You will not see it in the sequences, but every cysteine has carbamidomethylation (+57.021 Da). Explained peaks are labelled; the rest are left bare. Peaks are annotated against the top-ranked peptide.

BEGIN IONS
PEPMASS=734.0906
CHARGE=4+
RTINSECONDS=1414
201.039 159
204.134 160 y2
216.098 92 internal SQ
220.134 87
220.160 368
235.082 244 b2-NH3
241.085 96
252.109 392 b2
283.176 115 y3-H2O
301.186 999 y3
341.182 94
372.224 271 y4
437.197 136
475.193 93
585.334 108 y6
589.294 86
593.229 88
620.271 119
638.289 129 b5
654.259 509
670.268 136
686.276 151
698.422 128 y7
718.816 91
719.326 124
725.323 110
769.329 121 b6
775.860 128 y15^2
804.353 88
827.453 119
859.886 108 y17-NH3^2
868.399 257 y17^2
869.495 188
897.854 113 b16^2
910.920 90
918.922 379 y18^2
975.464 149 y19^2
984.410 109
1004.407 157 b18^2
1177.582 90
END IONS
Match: NHKEEMSQLTGQNSGDVNVEINVAPGK plus a calcium ion in place of two protons (+37.947 Da), site not determined
Confidence: 90%
Protein: Keratin, type I cytoskeletal 9 (KRT9, P35527)
Residues: 291-317
Neutral mass: 2932.333 Da

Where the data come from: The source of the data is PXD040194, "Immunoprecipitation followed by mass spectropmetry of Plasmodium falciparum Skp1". The specimen is from Plasmodium falciparum 3D7. Proteolysis: trypsin. Data were collected with HCD fragmentation on Q Exactive HF.